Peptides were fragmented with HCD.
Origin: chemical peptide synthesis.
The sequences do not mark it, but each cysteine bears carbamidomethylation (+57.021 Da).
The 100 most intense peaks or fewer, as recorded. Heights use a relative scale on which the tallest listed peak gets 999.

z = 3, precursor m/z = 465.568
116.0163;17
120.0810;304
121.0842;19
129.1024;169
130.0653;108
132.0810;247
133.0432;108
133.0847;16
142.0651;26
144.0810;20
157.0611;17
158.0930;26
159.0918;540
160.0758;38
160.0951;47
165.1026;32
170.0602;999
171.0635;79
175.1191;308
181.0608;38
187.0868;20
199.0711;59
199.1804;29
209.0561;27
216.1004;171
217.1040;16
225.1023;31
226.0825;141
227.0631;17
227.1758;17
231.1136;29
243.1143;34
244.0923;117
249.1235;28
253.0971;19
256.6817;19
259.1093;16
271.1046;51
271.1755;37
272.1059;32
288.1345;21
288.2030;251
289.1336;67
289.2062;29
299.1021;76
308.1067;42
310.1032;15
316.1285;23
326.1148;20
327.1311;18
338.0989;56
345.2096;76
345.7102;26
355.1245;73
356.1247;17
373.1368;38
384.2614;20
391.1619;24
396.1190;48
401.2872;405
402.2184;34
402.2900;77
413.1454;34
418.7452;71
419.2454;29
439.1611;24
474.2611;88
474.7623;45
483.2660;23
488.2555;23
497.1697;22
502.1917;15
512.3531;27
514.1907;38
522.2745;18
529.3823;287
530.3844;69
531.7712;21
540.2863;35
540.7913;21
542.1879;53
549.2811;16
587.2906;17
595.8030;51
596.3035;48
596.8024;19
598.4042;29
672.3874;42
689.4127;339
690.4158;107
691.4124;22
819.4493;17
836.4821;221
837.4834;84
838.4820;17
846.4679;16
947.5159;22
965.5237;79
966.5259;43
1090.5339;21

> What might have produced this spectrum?
1. WENEFCKLIR | very strong

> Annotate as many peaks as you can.
mz,ion
120.0810,imm. F
121.0842,imm. F iso1
133.0432,imm. C(cam)
158.0930,y1-NH3
159.0918,imm. W
160.0951,imm. W iso1
175.1191,y1
199.1804,internal LI-CO
226.0825,internal EN-H2O
227.1758,internal LI
244.0923,internal EN
256.6817,y4-NH3 2+
271.1755,y2-NH3
288.1345,a2
288.2030,y2
289.1336,internal CK
289.2062,y2 iso1
308.1067,internal FC
316.1285,b2
345.2096,y5 2+
345.7102,y5 2+ iso1
355.1245,internal ENE-H2O
356.1247,internal ENE-H2O iso1
373.1368,internal ENE
384.2614,y3-NH3
391.1619,internal NEF
401.2872,y3
402.2184,internal CKL
402.2900,y3 iso1
413.1454,b3-NH3
418.7452,y6 2+
419.2454,y6 2+ iso1
474.2611,y7-H2O 2+
474.7623,y7-H2O 2+ iso1
483.2660,y7 2+
512.3531,y4-NH3
529.3823,y4
530.3844,y4 iso1
531.7712,y8-NH3 2+
540.2863,y8 2+
540.7913,y8 2+ iso1
542.1879,b4-NH3
595.8030,y9-H2O 2+
596.3035,y9-H2O 2+ iso1
596.8024,y9-H2O 2+ iso2
672.3874,y5-NH3
689.4127,y5
690.4158,y5 iso1
819.4493,y6-NH3
836.4821,y6
837.4834,y6 iso1
838.4820,y6 iso2
947.5159,y7-H2O
965.5237,y7
966.5259,y7 iso1

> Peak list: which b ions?
b2.

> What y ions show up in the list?
y1, y2, y3, y4, y5, y6, y7 and y8.